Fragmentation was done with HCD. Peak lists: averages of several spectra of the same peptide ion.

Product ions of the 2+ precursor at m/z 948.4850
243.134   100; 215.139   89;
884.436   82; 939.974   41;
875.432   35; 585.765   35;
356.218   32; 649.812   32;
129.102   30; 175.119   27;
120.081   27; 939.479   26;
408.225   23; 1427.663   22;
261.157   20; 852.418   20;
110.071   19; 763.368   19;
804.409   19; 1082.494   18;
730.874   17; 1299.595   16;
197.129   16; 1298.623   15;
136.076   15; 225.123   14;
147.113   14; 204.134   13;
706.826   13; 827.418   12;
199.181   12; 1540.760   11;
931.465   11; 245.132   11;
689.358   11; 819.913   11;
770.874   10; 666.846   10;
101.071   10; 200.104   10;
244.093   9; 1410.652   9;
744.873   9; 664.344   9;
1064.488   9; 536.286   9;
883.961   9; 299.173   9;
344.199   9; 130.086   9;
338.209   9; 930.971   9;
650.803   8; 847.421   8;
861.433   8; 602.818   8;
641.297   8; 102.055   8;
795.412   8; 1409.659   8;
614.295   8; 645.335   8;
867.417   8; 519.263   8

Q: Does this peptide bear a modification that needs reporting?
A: Yes, namely a potassium ion in place of a proton on E5.

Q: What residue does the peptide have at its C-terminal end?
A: Lysine, symbol K.

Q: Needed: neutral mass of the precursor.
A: With 1.00728 as the proton mass, (m/z − 1.00728) × 2 = 1894.955 Da.

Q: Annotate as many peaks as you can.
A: 147.11 is y(1), 204.13 is y(2), 261.16 is y(3), 408.23 is y(4), 536.29 is y(5), 664.34 is y(7), 1427.66 is y(14), 1540.76 is y(15), 770.87 is y(15)²⁺, 827.42 is y(16)²⁺, 883.96 is y(17)²⁺, 243.13 is b(2), 356.22 is b(3), 129.10 is y(1)-H2O, 130.09 is y(1)-NH3, 519.26 is y(5)-NH3, 1409.66 is y(14)-H2O, 1410.65 is y(14)-NH3, 225.12 is b(2)-H2O, 338.21 is b(3)-H2O, 102.06 is a(1), 215.14 is a(2), 939.48 is precursor-H2O²⁺, 939.97 is precursor-NH3²⁺, 200.10 is int AQ, 299.17 is int GLGA, 101.07 is Imm-Q, 120.08 is Imm-F

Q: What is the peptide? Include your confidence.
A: ELLIEAQNLGLGAQFGGK with a potassium ion in place of a proton (+37.956 Da); the site is not settled [99%]

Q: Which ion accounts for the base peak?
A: Peak at m/z 243.134, assigned b(2): the first 2 residues (EL), charge 1+.

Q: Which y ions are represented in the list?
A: y1, y2, y3, y4, y5, y7, y14, y15, y16 and y17.

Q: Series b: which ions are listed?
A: b2 and b3.